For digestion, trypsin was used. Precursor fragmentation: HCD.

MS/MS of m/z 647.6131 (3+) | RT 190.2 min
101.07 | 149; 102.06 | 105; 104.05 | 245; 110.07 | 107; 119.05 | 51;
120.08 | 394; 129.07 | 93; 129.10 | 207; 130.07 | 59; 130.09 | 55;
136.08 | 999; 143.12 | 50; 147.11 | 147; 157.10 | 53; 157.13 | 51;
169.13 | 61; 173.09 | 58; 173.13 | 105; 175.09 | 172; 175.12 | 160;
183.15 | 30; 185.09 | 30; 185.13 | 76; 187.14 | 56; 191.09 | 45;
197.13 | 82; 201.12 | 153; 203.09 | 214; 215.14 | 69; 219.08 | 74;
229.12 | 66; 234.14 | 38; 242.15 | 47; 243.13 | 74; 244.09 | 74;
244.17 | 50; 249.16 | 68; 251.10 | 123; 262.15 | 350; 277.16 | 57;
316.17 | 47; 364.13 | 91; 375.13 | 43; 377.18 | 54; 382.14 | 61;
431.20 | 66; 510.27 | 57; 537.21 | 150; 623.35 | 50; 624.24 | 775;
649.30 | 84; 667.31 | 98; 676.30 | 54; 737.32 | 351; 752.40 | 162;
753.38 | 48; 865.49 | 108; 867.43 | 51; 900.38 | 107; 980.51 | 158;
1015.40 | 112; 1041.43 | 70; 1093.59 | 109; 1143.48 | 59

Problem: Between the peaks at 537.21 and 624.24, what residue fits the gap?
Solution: The two peaks differ by 87.03; this matches serine (S), residue mass 87.03.

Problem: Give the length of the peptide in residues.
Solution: Number of residues: 17.

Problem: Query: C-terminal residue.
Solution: It is arginine (R).

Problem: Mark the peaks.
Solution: Y immonium = 136.08, y(5) = 624.24, y(6) = 737.32, y(2) = 262.15, M immonium = 104.05, int. AM = 203.09, int. AM-28 = 175.09, y(1) = 175.12, int. LS = 201.12, y(4) = 537.21, int. GA-28 = 101.07, int. SY = 251.10, y(8) = 1015.40, y(7) = 900.38, int. LS-28 = 173.13, b(6) = 667.31, int. GA = 129.07, b(3)-18 = 364.13, b(6)-18 = 649.30, int. LT-18 = 197.13, b(2) = 219.08, int. GAD = 244.09, b(10) = 1041.43, int. LT = 215.14, int. YL-28 = 249.16, b(3) = 382.14, y(10) = 1143.48, int. TA = 173.09, int. YL = 277.16, int. LT-28 = 187.14, y(3) = 377.18, a(2) = 191.09, int. MGAD = 375.13

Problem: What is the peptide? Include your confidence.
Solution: MSYLTAMGADYLSC(+57.02)DSR
How sure: 99%
Could also be: -